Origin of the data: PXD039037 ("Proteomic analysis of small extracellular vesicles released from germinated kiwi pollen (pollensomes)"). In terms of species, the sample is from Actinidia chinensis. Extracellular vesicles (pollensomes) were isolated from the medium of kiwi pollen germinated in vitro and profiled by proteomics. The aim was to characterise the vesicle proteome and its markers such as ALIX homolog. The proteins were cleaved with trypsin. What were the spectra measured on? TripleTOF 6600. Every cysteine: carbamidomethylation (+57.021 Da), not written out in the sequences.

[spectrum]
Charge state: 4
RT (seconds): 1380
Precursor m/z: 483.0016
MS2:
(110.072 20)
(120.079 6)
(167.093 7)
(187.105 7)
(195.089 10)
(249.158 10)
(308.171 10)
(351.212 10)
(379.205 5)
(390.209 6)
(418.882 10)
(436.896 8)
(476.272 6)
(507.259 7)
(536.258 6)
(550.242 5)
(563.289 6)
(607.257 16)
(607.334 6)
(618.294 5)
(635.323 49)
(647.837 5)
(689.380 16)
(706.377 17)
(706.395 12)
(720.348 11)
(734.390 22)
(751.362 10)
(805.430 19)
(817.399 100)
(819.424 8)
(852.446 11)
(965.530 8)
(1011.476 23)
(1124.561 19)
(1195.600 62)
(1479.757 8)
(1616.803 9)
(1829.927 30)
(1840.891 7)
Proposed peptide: VNVHGGAVALGHPLGCSGAR
Conf.: confident, 99%
Formula: C81H133N29O24S
Error: -1.3 ppm
Explained intensity: 75%
Backbone bonds with an ion: 13 of 19
From protein: Acetyl-CoA acetyltransferase (CEY00_Acc13574, A0A2R6QWF2)
Residues: 353-372
Organism: Actinidia chinensis
Order taken from the database: N2-V3, G6-A7, G11-H12, S17-R20
Ion assignments: 110.072 Imm-H; 167.093 int HG-CO; 195.089 int HG; 308.171 int LGH; 390.209 y4; 507.259 b5; 550.242 y5; 607.257 y6; 607.334 a7; 618.294 b7-NH3; 635.323 b7; 647.837 y13(2+); 706.395 a8; 720.348 y7; 734.390 b8; 805.430 b9; 817.399 y8; 1011.476 y10; 1124.561 y11; 1195.600 y12; 1479.757 y16; 1616.803 y17; 1829.927 y19